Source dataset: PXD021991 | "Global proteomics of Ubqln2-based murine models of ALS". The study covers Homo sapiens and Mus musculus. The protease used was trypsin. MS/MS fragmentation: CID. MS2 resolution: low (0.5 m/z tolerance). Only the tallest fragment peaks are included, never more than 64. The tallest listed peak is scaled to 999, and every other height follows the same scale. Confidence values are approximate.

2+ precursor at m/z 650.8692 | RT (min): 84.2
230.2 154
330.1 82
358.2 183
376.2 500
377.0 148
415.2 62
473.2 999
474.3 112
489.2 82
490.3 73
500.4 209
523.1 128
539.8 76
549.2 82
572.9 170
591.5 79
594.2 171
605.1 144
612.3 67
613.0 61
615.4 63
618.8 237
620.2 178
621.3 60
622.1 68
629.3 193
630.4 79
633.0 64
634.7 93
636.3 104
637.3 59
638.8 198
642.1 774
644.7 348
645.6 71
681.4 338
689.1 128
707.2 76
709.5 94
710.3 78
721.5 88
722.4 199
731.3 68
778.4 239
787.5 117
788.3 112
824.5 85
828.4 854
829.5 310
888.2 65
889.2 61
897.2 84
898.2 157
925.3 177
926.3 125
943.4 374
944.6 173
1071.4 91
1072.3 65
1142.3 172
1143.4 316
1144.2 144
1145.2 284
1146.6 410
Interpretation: [TMT6plex]-QDFSAFK[TMT6plex]
Estimated confidence: near certain, 99%
PTMs: a TMT 6/10/11-plex tag on the N-terminus and a TMT 6/10/11-plex tag on K7; Elemental formula: C55[13C]8H95N11[15N]2O16; Matched intensity: 51%; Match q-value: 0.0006; Stretches of unproven order: none
Labelled peaks:
230.2 154 ?
330.1 82 a1
358.2 183 b1
376.2 500 y1
377.0 148 y1 iso1
415.2 62 y5²⁺
473.2 999 b2
474.3 112 b2 iso1
489.2 82 ?
490.3 73 ?
500.4 209 ?
523.1 128 y2
539.8 76 ?
549.2 82 ?
572.9 170 ?
591.5 79 ?
594.2 171 y3
605.1 144 ?
612.3 67 ?
613.0 61 ?
615.4 63 ?
618.8 237 ?
620.2 178 b3
621.3 60 b3 iso1
622.1 68 ?
629.3 193 ?
630.4 79 ?
633.0 64 ?
634.7 93 ?
636.3 104 ?
637.3 59 ?
638.8 198 ?
642.1 774 p-H2O²⁺
644.7 348 ?
645.6 71 ?
681.4 338 y4
689.1 128 ?
707.2 76 b4
709.5 94 ?
710.3 78 ?
721.5 88 ?
722.4 199 ?
731.3 68 ?
778.4 239 b5
787.5 117 ?
788.3 112 ?
824.5 85 ?
828.4 854 y5
829.5 310 y5 iso1
888.2 65 ?
889.2 61 ?
897.2 84 ?
898.2 157 ?
925.3 177 b6
926.3 125 b6 iso1
943.4 374 y6
944.6 173 ?
1071.4 91 ?
1072.3 65 ?
1142.3 172 ?
1143.4 316 ?
1144.2 144 ?
1145.2 284 ?
1146.6 410 ?